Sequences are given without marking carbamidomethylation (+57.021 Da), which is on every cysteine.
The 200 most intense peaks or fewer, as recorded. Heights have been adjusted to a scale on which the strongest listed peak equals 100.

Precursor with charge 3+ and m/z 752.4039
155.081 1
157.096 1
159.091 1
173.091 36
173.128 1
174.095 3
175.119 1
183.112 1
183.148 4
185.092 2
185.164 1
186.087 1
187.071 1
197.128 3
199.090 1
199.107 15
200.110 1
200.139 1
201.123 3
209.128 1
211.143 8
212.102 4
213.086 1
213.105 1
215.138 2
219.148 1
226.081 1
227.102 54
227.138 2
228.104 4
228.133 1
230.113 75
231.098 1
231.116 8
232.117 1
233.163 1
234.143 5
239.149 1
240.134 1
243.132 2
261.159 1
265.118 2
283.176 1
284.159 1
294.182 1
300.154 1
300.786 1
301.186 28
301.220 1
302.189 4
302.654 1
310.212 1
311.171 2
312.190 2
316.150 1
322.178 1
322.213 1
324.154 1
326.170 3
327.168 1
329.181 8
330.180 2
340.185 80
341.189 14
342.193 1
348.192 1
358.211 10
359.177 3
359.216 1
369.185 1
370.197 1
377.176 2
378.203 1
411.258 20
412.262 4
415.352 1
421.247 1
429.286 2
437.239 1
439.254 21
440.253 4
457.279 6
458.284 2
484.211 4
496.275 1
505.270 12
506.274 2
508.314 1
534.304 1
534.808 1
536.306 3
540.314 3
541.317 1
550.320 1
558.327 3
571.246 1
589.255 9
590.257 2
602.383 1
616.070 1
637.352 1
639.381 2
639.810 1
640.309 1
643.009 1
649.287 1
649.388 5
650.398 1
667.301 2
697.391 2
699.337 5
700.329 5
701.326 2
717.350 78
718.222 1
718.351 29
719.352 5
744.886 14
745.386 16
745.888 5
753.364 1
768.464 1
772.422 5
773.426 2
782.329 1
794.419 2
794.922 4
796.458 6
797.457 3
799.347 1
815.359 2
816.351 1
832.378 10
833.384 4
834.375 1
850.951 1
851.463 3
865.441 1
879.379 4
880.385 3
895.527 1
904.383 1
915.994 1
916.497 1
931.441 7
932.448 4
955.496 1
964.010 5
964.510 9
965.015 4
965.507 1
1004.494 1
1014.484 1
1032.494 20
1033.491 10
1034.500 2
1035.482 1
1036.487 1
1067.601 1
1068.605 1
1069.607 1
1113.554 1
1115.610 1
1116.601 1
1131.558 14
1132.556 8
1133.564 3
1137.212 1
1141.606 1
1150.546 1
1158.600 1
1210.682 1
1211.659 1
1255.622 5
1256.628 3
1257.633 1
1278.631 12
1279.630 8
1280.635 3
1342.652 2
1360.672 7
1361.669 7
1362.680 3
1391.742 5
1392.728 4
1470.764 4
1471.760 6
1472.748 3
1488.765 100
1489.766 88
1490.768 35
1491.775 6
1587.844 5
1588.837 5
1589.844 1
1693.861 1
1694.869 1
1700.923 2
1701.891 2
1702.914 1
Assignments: y2+ = 234.143, y4+ = 505.270, y6+ = 717.350, y6++ = 359.177, y7+ = 832.378, y8+ = 931.441, y9+ = 1032.494, y10+ = 1131.558, y11+ = 1278.631, y11++ = 639.810, y13+ = 1488.765, y13++ = 744.886, y14+ = 1587.844, y14++ = 794.419, y15+ = 1700.923, y15++ = 850.951, y17++ = 964.010, b2+ = 173.091, b3+ = 230.113, b4+ = 329.181, y6-H2O+ = 699.337, y6-NH3+ = 700.329, y7-NH3+ = 815.359, y9-H2O+ = 1014.484, y10-H2O+ = 1113.554, y13-H2O+ = 1470.764, y17-NH3++ = 955.496, b2-H2O+ = 155.081, b3-H2O+ = 212.102, b4-H2O+ = 311.171, a4+ = 301.186, internal GV = 157.096, internal VT-CO = 173.128, internal VT-H2O = 183.112, internal PL-CO = 183.148, internal DP-CO = 185.092, internal VP = 197.128, internal PE-CO = 199.107, internal VT = 201.123, internal PL = 211.143, internal DP = 213.086, internal EL-CO = 215.138, internal PE = 227.102, internal AGV = 228.133, internal LF-CO = 233.163, internal EL = 243.132, internal LF = 261.159, internal LVP = 310.212, internal TVD = 316.150, internal VPE = 326.170, internal FVT-H2O = 330.180, internal PEL = 340.185, internal FVT = 348.192, internal PLF = 358.211, internal PDR = 369.185, internal VPEL = 439.254, internal VPLF = 457.279, internal DPDR = 484.211, internal PELVP = 536.306, internal PLFVT = 558.327, internal PDRDS = 571.246, internal PELVPL = 649.388, b2+ isotope = 174.095, internal PE-CO isotope = 200.110, b3-H2O+ isotope = 213.105, internal PE isotope = 228.104, b3+ isotope = 231.116, b3+ 2nd isotope = 232.117, a4+ isotope = 302.189, internal PEL isotope = 341.189, internal PEL 2nd isotope = 342.193, internal PLF isotope = 359.216, internal VPEL isotope = 440.253, internal VPLF isotope = 458.284, y4+ isotope = 506.274, y11++ isotope = 640.309, y6-NH3+ isotope = 701.326, y6+ isotope = 718.351, y6+ 2nd isotope = 719.352, y13++ isotope = 745.386, y13++ 2nd isotope = 745.888, y14++ isotope = 794.922, y7+ isotope = 833.384, y8+ isotope = 932.448, y17++ isotope = 964.510, y17++ 2nd isotope = 965.015, y9+ isotope = 1033.491, y9+ 2nd isotope = 1034.500, y10+ isotope = 1132.556, y10+ 2nd isotope = 1133.564, y11+ isotope = 1279.630, y11+ 2nd isotope = 1280.635, y13-H2O+ isotope = 1471.760, y13+ isotope = 1489.766, y13+ 2nd isotope = 1490.768, y13+ 3rd isotope = 1491.775, y14+ isotope = 1588.837, y14+ 2nd isotope = 1589.844
Top hit: TAGVPELVPLFVTVDPDRDSK (prob. 0.99)
Monoisotopic mass: 2254.1845 Da
Error: +2.4 ppm
Share of listed intensity explained: 84%
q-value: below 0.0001
From protein: SCO1 (MEDL_19602, A0A8S3REI6)
Organism: Mytilus edulis
Residues whose order the peaks leave open: T1-A2, P5-E6, P9-L10, P16-D17, R18-D19, S20-K21

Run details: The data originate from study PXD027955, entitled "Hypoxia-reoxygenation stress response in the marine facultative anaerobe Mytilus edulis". The sample originates from Mytilus edulis. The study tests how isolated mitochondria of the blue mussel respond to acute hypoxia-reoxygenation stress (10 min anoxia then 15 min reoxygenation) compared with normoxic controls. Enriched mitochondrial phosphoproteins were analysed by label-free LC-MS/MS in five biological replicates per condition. Recorded for this sample: material: digestive gland mitochondria; extract: phosphoprotein enrichment; treatment: hypoxia-reoxygenation (10 min anoxia, 15 min reoxygenation). Enzyme: trypsin. MS instrument: Q Exactive.